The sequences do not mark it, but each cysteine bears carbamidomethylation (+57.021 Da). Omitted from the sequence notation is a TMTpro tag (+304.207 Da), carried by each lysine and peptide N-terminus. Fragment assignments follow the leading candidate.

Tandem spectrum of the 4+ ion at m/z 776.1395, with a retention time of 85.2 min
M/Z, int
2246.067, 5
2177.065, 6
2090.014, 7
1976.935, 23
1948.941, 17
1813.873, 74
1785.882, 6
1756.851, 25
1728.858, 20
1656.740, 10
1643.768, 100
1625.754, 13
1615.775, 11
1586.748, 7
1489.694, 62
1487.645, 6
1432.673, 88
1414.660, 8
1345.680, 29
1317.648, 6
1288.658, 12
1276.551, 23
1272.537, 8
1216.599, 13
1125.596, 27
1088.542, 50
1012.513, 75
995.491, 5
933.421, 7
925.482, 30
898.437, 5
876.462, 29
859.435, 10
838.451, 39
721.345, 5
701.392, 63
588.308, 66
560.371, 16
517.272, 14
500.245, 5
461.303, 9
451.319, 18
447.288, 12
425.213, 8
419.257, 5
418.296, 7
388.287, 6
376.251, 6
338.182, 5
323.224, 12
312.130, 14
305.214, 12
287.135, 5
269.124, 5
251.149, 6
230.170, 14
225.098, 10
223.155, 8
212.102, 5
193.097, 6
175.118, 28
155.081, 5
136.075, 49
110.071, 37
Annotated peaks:
* 110.071 = imm. H
* 136.075 = imm. Y
* 155.081 = int. GP
* 175.118 = y1
* 212.102 = int. GPG
* 223.155 = int. HI-CO
* 225.098 = int. SH
* 251.149 = int. HI
* 287.135 = y2-NH3
* 305.214 = whole tag
* 312.130 = int. SSH
* 338.182 = int. SHI
* 419.257 = b1
* 425.213 = int. LSSH
* 500.245 = y4-NH3
* 517.272 = y4
* 588.308 = y5
* 701.392 = y6
* 838.451 = y7
* 859.435 = b4-NH3
* 876.462 = b4
* 898.437 = b14-H2O²⁺
* 925.482 = y8
* 995.491 = y9-NH3
* 1012.513 = y9
* 1088.542 = b6
* 1125.596 = y10
* 1216.599 = b7
* 1288.658 = y11
* 1317.648 = b8
* 1345.680 = y12
* 1414.660 = b9-H2O
* 1432.673 = b9
* 1489.694 = b10
* 1586.748 = b11
* 1615.775 = a12
* 1625.754 = b12-H2O
* 1643.768 = b12
* 1728.858 = a13
* 1756.851 = b13
* 1785.882 = a14
* 1813.873 = b14
* 1948.941 = a15
* 1976.935 = b15
* 2090.014 = b16
* 2177.065 = b17
* 2246.067 = b18-H2O
Putative peptide: NWRDPDQTDGPGLGYLSSHIANVER
Probability correct: 99%
Could also be: nothing close
Modifications: only the fixed ones; Precursor error: +0.1 ppm; Cleavages seen: 19 of 24; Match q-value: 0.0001; From protein: Gelsolin (Gsn, P13020); Organism: Mus musculus; Precursor neutral mass: 3100.529 Da; Order taken from the database: W2-D4, P5-D6, N22-E24

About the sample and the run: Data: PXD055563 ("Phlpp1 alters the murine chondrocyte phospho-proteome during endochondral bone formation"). The sample was taken from Mus musculus. Sample details: material: chondrocytes; extract: total protein (unenriched); fraction: 12. Enzymatic digestion was performed using trypsin. Note that the instrument was Orbitrap Fusion Lumos.